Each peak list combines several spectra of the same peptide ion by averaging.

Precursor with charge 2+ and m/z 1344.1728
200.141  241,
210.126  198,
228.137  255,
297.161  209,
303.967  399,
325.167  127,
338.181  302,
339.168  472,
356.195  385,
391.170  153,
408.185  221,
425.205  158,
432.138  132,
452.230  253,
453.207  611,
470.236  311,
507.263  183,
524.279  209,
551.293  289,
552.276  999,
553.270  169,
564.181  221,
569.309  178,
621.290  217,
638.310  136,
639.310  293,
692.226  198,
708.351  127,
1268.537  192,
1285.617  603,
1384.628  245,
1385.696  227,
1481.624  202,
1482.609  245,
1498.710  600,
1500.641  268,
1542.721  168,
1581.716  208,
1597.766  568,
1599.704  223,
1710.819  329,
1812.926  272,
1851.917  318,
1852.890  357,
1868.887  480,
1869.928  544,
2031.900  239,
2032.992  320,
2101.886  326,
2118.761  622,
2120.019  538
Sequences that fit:
  QVQNVSYGTIVNVRPVQIQGGDDSN | 99%
Monoisotopic mass: 2686.3311 Da
Assigned peaks: b5-NH3 (552.276) | b4-NH3 (453.207) | y12 (1285.617) | y14 (1498.710) | y15 (1597.766) | y18 (1868.887) | b3-NH3 (339.168) | b3 (356.195) | y18-NH3 M+1 (1852.890) | y16 (1710.819) | y18-NH3 (1851.917) | b4 (470.236) | b3-H2O (338.181) | b6-NH3 (639.310) | b5-H2O (551.293) | b2 (228.137) | b4-H2O (452.230) | y13 (1384.628) | y14-NH3 M+1 (1482.609) | a2 (200.141) | b13-NH3 (1385.696) | y6 (564.181) | y14-NH3 (1481.624) | b2-H2O (210.126) | y7 (692.226) | y12-NH3 (1268.537) | b5 (569.309) | b5-NH3 M+1 (553.270) | b6-H2O (638.310) | y4-H2O (432.138)

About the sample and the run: The sample was obtained from Escherichia coli. Fragmentation mode: HCD.